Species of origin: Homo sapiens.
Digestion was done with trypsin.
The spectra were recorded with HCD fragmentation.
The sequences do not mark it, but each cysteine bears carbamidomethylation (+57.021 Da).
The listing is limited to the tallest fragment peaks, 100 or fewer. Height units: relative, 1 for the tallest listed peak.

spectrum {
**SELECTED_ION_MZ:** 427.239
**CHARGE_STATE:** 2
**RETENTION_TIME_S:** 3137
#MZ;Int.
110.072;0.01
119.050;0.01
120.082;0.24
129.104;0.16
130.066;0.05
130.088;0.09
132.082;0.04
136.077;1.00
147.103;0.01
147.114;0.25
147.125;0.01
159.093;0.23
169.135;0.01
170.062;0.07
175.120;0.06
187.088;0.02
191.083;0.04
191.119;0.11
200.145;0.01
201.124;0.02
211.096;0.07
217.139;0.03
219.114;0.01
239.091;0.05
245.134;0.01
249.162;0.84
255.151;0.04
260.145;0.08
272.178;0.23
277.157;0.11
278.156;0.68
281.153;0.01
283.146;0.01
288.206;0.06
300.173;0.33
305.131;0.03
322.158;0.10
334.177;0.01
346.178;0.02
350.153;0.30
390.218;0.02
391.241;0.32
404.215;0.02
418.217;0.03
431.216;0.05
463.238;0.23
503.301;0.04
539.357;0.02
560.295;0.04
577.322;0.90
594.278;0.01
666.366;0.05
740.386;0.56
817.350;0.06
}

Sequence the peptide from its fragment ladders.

The neutral mass is 852.463 Da for the 2+ precursor at m/z 427.239.

Stepping through the y ions from the C-terminus, beginning from water plus a proton (19.018):
y1 147.114: +128.096 = K
y2 278.156: +131.042 = M
y3 391.241: +113.085 = L/I
y4 577.322: +186.081 = W
y5 740.386: +163.064 = Y
Going from the last y ion to the whole peptide (MH+): 113.08 = L/I

b series, reading in from the N-terminus, initial value a proton (1.007):
b2 277.157: +276.150 = a gap consistent with L/I + Y
b3 463.238: +186.081 = W
From the final b ion to the full peptide (MH+, water subtracted): 372.22 = a stretch that the mass alone does not identify

Peptide: LYWLMK | calculated mass: 852.457 Da. The steps do not tell L from I, so the letters chosen there are not shown by the ladders.

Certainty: secure, 99%
Fragment ions: 129.104 -> y1-H2O | 130.088 -> y1-NH3 | 136.077 -> Y immonium | 147.114 -> y1 | 159.093 -> W immonium | 217.139 -> internal LM-CO | 245.134 -> internal LM | 249.162 -> a2 | 260.145 -> y2-H2O | 272.178 -> internal WL-CO | 277.157 -> b2 | 278.156 -> y2 | 300.173 -> internal WL | 322.158 -> internal YW-CO | 350.153 -> internal YW | 391.241 -> y3 | 431.216 -> internal WLM | 463.238 -> b3 | 560.295 -> y4-NH3 | 577.322 -> y4 | 594.278 -> internal YWLM | 740.386 -> y5